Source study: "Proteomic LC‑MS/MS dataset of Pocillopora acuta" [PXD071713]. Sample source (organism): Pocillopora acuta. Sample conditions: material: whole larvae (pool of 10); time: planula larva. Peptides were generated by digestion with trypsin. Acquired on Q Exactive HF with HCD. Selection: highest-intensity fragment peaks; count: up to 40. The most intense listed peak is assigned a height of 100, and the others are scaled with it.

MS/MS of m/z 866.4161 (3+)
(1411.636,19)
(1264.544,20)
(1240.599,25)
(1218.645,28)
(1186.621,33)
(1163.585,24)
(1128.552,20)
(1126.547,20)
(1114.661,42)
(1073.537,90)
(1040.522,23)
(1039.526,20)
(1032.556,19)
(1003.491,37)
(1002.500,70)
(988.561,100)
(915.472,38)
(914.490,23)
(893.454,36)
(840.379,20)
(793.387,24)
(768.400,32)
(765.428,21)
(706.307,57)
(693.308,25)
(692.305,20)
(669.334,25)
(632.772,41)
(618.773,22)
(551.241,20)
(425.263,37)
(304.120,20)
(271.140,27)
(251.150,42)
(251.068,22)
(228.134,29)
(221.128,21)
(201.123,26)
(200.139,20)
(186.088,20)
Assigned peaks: 251.150 = b_2; 425.263 = y_3; 551.241 = b_9(2+); 632.772 = b_10(2+); 669.334 = y_5; 706.307 = b_11(2+); 768.400 = y_6; 915.472 = y_7; 1002.500 = y_8; 1073.537 = y_9; 1186.621 = y_10; 1264.544 = b_10
Leading candidate: LHEGYNHSYYFIASFVEDHIR - 99%
Molecular formula: C121H165N31O34; Mass error: +5.0 ppm; Intensity explained: 40%; Cleavages seen: 10 of 20; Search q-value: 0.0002; Residues the ladder does not order: L1-H2, E3-Y9, E17-D18, H19-R21